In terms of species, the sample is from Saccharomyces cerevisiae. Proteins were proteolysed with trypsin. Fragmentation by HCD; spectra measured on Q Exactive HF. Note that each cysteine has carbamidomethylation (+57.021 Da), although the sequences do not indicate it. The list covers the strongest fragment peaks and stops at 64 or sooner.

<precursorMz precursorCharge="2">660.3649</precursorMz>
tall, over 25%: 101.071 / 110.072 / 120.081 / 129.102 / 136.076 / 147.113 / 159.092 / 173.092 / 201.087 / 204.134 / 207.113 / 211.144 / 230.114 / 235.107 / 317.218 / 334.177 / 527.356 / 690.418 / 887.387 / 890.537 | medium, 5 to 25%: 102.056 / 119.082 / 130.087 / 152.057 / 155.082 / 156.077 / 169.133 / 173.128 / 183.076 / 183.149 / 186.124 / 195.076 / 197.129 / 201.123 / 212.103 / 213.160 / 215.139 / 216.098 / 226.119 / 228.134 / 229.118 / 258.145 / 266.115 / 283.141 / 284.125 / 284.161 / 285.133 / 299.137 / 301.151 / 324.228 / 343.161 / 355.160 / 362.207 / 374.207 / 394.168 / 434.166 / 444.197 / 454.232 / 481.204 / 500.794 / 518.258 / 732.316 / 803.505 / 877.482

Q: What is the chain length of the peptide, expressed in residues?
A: The peptide has 12 residues.

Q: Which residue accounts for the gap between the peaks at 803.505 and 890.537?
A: Measured gap 87.032 versus residue mass 87.032: a match to serine (S).

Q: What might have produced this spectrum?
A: EATQSLYPLIGK
Estimated confidence: 99%

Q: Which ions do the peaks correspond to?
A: 527.356 -> y5 | 204.134 -> y2 | 129.102 -> y1-H2O | 136.076 -> immonium Y | 890.537 -> y8 | 690.418 -> y6 | 317.218 -> y3 | 173.092 -> a2 | 201.087 -> b2 | 101.071 -> immonium Q | 147.113 -> y1 | 183.076 -> b2-H2O | 284.125 -> b3-H2O | 186.124 -> y2-H2O | 283.141 -> internal-ATQ-H2O | 324.228 -> internal-PLI | 803.505 -> y7 | 374.207 -> internal-LYP | 130.087 -> y1-NH3 | 301.151 -> internal-ATQ | 102.056 -> a1 | 500.794 -> y9-H2O^2

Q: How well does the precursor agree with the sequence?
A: The calculated m/z is 660.3639, so the error is +1.5 ppm.